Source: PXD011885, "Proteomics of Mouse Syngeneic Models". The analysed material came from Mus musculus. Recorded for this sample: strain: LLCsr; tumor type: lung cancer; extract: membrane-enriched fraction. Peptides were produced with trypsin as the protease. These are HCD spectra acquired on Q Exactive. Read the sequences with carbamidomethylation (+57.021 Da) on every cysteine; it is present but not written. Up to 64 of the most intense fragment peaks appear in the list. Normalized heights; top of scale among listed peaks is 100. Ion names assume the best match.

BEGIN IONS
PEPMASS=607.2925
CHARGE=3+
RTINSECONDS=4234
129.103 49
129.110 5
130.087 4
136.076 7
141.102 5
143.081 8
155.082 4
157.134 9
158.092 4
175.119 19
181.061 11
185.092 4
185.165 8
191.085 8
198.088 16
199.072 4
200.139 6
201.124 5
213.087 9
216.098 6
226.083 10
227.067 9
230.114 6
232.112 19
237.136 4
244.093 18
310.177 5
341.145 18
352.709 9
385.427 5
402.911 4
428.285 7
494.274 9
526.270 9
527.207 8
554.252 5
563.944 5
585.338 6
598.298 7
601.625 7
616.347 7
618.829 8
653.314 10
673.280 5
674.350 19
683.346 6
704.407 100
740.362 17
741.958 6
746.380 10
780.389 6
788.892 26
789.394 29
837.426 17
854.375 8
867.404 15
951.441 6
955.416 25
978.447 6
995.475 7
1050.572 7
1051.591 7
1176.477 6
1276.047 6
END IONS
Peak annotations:
| m/z | ion |
|---|---|
| 158.092 | y1-17 |
| 175.119 | y1 |
| 185.092 | internal DP-28 |
| 213.087 | internal DP |
| 216.098 | a2 |
| 226.083 | b2-18 |
| 227.067 | b2-17 |
| 244.093 | b2 |
| 341.145 | b3 |
| 352.709 | y6(2+) |
| 494.274 | y4 |
| 527.207 | internal PDQGE |
| 601.625 | prec-17(3+) |
| 618.829 | y11(2+) |
| 674.350 | y12-17(2+) |
| 704.407 | y6 |
| 740.362 | y13(2+) |
| 780.389 | y14-17(2+) |
| 788.892 | y14(2+) |
| 789.394 | y14(2+) iso1 |
| 1050.572 | y9 |
Proposed sequence: QDPDQGESMKPLTFAR (0.90)
Mass error: -0.8 ppm
Bond coverage: 7 of 15
Protein match: Glycosyltransferase 8 domain-containing protein 1 (Glt8d1, Q6NSU3)
Position in protein: 139-154
Order not fixed by the main ion series: Q1-D2, D4-Q5, G6-E7, S8-K10, P11-L12, T13-A15